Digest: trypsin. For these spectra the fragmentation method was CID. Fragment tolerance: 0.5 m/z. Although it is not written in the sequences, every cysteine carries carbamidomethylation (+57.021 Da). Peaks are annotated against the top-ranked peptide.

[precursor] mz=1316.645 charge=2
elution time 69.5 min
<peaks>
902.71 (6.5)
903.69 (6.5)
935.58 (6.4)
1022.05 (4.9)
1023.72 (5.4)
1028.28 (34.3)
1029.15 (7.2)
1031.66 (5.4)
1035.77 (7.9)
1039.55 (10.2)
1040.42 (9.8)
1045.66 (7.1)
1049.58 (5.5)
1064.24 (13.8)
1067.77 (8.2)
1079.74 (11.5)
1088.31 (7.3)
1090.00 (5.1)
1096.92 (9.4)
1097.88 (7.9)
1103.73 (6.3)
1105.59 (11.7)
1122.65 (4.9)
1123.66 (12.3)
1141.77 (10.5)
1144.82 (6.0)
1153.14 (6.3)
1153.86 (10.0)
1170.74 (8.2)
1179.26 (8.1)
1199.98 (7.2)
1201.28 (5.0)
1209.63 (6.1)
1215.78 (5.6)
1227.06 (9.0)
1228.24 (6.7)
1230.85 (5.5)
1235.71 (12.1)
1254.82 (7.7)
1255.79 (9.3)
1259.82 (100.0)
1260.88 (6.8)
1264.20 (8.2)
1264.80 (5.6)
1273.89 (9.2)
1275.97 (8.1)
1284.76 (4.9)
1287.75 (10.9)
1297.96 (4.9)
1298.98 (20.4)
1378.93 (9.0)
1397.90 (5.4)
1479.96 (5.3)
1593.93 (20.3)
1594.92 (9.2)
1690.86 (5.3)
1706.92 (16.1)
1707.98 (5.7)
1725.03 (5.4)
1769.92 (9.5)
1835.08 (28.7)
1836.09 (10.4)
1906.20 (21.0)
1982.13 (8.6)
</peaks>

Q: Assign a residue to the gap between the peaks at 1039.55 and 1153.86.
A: The peaks are 114.31 apart, matching asparagine (N) with residue mass 114.04.

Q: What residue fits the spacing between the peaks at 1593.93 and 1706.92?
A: Between the peaks lies a gap of 112.99, matching leucine or isoleucine (L/I), for which the residue mass is 113.08.

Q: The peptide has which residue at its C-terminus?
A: Residue: serine (S).

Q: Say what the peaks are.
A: 1039.55 -> b11, 1045.66 -> y10, 1153.86 -> b12, 1254.82 -> b13, 1259.82 -> y25^2, 1378.93 -> y13, 1479.96 -> y14, 1593.93 -> y15, 1594.92 -> y15+i, 1706.92 -> y16, 1725.03 -> b17, 1835.08 -> y18, 1836.09 -> y18+i, 1906.20 -> y19, 1982.13 -> b20

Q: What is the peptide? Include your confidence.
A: LINDGDVAGAINTAFDHTGVDILFGS
Estimated probability: 0.99

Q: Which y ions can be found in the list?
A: y10, y13, y14, y15, y16, y18, y19 and y25.